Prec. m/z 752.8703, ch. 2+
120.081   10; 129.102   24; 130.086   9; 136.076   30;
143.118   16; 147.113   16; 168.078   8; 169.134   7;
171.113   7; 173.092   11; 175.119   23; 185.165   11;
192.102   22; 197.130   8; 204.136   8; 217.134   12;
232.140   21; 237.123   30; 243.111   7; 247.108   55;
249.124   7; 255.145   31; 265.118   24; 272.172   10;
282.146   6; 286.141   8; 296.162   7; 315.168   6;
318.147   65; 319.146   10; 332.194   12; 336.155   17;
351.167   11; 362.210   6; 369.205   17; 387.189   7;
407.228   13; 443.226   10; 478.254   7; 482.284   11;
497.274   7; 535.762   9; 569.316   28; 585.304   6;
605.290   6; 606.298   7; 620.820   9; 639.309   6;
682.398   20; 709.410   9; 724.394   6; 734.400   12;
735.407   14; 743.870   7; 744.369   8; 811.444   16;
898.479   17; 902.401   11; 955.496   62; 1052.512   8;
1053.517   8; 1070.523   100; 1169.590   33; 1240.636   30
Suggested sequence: YTAVDGSELSLHGR
Reliability: very high
Chemical formula: C64H101N19O23 | Calculated monoisotopic mass: 1503.7318 Da | Share of listed intensity explained: 67% | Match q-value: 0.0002 | Measured neutral mass: 1503.726 Da
Identified fragments: 136.076 [imm. Y], 143.118 [AV-CO internal], 171.113 [AV internal], 173.092 [TA internal], 175.119 [y1], 232.140 [y2], 237.123 [a2], 247.108 [b2-H2O], 265.118 [b2], 286.141 [AVD internal], 318.147 [b3-H2O], 336.155 [b3], 369.205 [y3], 387.189 [TAVD internal], 478.254 [y9^2], 482.284 [y4], 535.762 [y10^2], 569.316 [y5], 585.304 [y11^2], 620.820 [y12^2], 682.398 [y6], 743.870 [prec-H2O^2], 744.369 [prec-NH3^2], 811.444 [y7], 898.479 [y8], 955.496 [y9], 1052.512 [y10-H2O], 1053.517 [y10-H2O M+1], 1070.523 [y10], 1169.590 [y11], 1240.636 [y12]

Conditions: For digestion, trypsin was used. Precursors were fragmented using HCD; instrument: Q Exactive HF.